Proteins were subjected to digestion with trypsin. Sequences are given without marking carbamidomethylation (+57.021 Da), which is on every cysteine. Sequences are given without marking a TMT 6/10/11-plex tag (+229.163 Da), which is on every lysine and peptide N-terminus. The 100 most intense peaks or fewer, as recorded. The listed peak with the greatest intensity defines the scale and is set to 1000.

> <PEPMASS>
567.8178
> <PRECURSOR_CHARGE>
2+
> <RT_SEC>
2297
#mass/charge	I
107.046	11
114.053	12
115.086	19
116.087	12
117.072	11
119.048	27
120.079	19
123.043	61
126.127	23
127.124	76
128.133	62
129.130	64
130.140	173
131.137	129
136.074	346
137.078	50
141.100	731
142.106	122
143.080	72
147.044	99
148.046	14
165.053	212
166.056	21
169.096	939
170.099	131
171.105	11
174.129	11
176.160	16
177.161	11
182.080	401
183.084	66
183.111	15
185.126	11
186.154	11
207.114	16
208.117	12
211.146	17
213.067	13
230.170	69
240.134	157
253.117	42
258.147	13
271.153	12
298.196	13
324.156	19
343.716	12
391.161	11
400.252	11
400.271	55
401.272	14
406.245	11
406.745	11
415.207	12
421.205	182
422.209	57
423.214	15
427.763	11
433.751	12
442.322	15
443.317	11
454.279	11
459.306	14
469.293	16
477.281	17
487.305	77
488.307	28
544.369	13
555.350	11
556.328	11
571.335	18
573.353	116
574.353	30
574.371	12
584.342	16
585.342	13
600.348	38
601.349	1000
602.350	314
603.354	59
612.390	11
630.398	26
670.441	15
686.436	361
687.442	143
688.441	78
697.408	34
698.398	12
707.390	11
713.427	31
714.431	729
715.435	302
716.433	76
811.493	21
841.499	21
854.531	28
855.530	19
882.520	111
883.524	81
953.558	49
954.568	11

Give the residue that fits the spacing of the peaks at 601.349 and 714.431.
The residue matching the gap of 113.082 is leucine or isoleucine (L/I), residue mass 113.084.

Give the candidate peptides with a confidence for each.
GLSNIPAAY
Estimated confidence: 0.99

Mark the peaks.
115.086 → internal-AA-CO
126.127 → reporter
127.124 → reporter
128.133 → reporter
129.130 → reporter
130.140 → reporter
131.137 → reporter
136.074 → immonium Y
137.078 → immonium Y M+1
141.100 → internal-PA-CO
142.106 → internal-PA-CO M+1
143.080 → internal-AA
169.096 → internal-PA
170.099 → internal-PA M+1
182.080 → y1
183.084 → y1 M+1
230.170 → tag ion
240.134 → internal-PAA
253.117 → y2
324.156 → y3
400.271 → b2
401.272 → b2 M+1
421.205 → y4
422.209 → y4 M+1
423.214 → y4 M+2
459.306 → a3
469.293 → b3-H2O
487.305 → b3
488.307 → b3 M+1
573.353 → a4
574.353 → a4 M+1
601.349 → b4
602.350 → b4 M+1
603.354 → b4 M+2
686.436 → a5
687.442 → a5 M+1
688.441 → a5 M+2
697.408 → b5-NH3
714.431 → b5
715.435 → b5 M+1
716.433 → b5 M+2
811.493 → b6
854.531 → a7
855.530 → a7 M+1
882.520 → b7
883.524 → b7 M+1
953.558 → b8
954.568 → b8 M+1

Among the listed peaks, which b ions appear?
b2, b3, b4, b5, b6, b7 and b8.